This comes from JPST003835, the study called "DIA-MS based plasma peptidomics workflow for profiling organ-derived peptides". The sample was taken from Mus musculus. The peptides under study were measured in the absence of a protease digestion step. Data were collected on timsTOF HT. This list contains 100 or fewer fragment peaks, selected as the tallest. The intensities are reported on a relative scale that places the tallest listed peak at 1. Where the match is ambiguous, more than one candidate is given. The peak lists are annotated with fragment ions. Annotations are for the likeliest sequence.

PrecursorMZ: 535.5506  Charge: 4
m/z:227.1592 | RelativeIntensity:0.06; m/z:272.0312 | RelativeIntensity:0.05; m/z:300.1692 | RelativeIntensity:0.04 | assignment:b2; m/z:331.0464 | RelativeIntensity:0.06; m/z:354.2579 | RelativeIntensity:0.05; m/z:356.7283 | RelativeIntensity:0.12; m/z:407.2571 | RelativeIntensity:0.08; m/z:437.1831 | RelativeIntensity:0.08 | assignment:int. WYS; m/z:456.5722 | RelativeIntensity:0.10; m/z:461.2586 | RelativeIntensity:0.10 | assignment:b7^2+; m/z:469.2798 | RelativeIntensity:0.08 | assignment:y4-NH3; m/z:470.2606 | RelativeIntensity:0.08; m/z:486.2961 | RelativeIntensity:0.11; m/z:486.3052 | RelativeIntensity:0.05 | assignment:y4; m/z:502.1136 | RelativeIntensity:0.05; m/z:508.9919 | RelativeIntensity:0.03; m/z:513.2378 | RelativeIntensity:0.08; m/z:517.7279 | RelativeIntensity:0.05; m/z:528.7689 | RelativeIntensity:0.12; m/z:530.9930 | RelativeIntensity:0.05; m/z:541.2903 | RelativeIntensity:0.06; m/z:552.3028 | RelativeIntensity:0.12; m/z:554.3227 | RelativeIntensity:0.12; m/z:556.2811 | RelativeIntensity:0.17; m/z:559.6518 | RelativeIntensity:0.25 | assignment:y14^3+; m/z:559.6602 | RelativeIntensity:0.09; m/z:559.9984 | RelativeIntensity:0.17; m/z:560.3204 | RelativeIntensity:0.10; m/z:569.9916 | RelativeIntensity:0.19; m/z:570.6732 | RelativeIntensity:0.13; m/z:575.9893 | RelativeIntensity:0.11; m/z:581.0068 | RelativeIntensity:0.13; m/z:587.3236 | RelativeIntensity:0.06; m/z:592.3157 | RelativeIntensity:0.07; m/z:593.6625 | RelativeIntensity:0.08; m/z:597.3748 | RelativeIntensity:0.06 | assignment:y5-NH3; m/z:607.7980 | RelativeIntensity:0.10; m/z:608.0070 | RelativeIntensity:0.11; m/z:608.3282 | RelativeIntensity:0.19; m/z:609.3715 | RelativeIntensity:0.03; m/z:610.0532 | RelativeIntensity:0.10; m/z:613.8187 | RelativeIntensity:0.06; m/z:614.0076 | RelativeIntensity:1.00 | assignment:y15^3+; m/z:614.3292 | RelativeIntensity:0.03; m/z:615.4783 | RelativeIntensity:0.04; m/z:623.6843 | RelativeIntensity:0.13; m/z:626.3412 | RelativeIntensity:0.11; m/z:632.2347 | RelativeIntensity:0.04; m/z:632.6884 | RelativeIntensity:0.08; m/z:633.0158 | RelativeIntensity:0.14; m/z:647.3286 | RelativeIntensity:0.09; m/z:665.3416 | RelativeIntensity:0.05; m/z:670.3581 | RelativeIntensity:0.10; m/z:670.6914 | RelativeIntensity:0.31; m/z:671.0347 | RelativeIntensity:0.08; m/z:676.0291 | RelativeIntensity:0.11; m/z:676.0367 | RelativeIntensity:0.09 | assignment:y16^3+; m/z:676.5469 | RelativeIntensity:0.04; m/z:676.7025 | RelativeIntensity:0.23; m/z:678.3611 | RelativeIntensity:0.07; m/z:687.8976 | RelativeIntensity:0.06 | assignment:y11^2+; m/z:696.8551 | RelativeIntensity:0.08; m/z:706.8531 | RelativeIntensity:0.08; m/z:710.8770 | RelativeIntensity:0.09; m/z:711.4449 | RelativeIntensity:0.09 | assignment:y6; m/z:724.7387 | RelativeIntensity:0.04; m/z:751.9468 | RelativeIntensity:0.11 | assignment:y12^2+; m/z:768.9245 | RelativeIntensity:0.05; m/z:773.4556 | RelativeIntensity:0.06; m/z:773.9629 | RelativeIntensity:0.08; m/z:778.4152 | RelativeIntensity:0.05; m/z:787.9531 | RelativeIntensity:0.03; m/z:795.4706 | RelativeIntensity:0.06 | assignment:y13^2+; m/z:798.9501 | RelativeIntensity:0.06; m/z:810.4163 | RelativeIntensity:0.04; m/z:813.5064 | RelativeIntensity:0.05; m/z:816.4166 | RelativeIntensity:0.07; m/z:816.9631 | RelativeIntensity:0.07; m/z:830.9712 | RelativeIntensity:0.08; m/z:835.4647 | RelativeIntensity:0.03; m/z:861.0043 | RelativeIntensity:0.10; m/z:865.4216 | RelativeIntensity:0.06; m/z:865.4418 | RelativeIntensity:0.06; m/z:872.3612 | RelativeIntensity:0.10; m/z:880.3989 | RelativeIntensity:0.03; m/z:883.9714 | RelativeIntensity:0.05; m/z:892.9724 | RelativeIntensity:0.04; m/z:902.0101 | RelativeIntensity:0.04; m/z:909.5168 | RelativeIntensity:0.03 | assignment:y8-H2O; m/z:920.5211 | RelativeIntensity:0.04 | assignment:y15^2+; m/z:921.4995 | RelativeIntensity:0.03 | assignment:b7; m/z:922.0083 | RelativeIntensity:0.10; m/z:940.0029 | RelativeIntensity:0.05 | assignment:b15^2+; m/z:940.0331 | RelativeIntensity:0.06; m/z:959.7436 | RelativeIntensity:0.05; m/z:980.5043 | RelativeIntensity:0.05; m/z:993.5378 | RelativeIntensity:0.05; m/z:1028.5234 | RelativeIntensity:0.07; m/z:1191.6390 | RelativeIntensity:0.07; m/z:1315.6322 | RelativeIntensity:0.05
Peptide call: LWYSSKRKYDTPKPKKN (very strong)
Formula: C99H155N27O26 | Calculated monoisotopic mass: 2138.1637 Da | Precursor mass error: +4.5 ppm | Cleavages seen: 10 of 16 | Source protein: Translocon-associated protein subunit beta (Ssr2, Q9CPW5) | Taxon: Mus musculus | Order not shown by the fragments: K8-T11, P12-K13, P14-K15, K16-N17